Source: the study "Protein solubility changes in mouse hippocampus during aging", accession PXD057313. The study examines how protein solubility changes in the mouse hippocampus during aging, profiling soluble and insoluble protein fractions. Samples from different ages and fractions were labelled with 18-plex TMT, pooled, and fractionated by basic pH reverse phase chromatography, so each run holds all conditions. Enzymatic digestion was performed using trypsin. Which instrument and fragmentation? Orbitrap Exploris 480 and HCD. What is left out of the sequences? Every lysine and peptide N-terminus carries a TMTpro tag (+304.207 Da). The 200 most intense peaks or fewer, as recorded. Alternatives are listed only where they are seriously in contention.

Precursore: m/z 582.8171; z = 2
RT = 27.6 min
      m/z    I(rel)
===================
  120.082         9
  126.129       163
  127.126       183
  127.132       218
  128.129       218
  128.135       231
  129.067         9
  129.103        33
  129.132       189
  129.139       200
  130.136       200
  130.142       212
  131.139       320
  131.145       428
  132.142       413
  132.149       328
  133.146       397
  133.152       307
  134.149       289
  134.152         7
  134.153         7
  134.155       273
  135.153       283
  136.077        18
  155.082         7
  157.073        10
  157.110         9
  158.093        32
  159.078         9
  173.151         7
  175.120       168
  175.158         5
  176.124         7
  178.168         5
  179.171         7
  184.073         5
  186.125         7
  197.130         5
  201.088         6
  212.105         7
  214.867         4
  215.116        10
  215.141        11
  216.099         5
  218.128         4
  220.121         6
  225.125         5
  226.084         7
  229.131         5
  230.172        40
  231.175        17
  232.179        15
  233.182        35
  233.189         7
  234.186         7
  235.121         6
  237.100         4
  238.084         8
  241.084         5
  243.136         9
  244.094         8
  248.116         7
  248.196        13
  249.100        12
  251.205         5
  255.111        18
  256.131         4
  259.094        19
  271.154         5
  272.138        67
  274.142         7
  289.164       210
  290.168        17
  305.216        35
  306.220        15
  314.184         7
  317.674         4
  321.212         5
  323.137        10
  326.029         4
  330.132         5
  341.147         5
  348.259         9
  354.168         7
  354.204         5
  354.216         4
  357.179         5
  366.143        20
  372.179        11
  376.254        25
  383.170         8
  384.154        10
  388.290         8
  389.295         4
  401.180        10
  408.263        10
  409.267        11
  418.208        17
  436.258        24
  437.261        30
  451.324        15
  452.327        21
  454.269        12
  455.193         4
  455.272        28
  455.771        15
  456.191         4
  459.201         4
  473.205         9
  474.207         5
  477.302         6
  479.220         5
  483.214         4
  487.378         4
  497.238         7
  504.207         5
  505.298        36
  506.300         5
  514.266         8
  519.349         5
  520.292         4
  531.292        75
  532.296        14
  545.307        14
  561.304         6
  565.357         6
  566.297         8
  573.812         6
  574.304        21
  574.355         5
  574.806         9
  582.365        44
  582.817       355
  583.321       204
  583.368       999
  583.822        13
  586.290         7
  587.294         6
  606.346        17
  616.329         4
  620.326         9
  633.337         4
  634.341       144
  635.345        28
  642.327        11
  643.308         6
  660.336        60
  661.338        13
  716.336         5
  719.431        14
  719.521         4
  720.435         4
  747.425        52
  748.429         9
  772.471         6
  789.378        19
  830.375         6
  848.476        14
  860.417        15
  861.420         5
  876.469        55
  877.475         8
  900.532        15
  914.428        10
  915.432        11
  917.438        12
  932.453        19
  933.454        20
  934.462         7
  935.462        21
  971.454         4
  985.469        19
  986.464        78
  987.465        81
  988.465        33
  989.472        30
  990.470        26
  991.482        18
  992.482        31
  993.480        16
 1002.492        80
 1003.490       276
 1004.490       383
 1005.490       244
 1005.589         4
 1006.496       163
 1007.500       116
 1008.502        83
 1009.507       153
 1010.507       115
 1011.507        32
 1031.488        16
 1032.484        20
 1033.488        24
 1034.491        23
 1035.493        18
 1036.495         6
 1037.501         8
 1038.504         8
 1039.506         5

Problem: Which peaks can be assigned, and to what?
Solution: y1 +R 175.120; y2 +N 289.164; y3 +E 418.208; y4 +I 531.292; y5 +E 660.336; y6 +E 789.378; b1 +A 376.254; b2 +E 505.298; b3 +E 634.341; b4 +I 747.425; b5 +E 876.469; y1-H2O 157.110; y1-NH3 158.093; y2-H2O 271.154; y2-NH3 272.138; y3-NH3 401.180; y4-NH3 514.266; y5-H2O 642.327; y5-NH3 643.308; b3-H2O 616.329; a1 348.259; a2 477.302; a3 606.346; a4 719.431; a5 848.476; precursor-H2O++ 573.812; precursor-NH3++ 574.304; precursor++ 582.817; EEI-H2O internal 354.168; IEN internal 357.179; EEI internal 372.179; whole tag 305.216; reporter 126.129; reporter 127.126; reporter 127.132; reporter 128.129; reporter 128.135; reporter 129.132; reporter 129.139; reporter 130.136; reporter 130.142; reporter 131.139; reporter 131.145; reporter 132.142; reporter 132.149; reporter 133.146; reporter 133.152; reporter 134.149; reporter 134.152; reporter 134.153; reporter 134.155; reporter 135.153; y1 isotope 176.124; y2 isotope 290.168; whole tag isotope 306.220; b2 isotope 506.300; y4 isotope 532.296; precursor-NH3++ isotope 574.806; precursor++ isotope 583.321; precursor++ 2nd isotope 583.822; b3 isotope 635.345; y5 isotope 661.338; a4 isotope 720.435; b4 isotope 748.429; b5 isotope 877.475

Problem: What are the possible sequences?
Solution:
- AEEIENR 99%

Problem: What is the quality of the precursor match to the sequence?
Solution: Since the calculated m/z is 582.8126, the error works out to +7.7 ppm.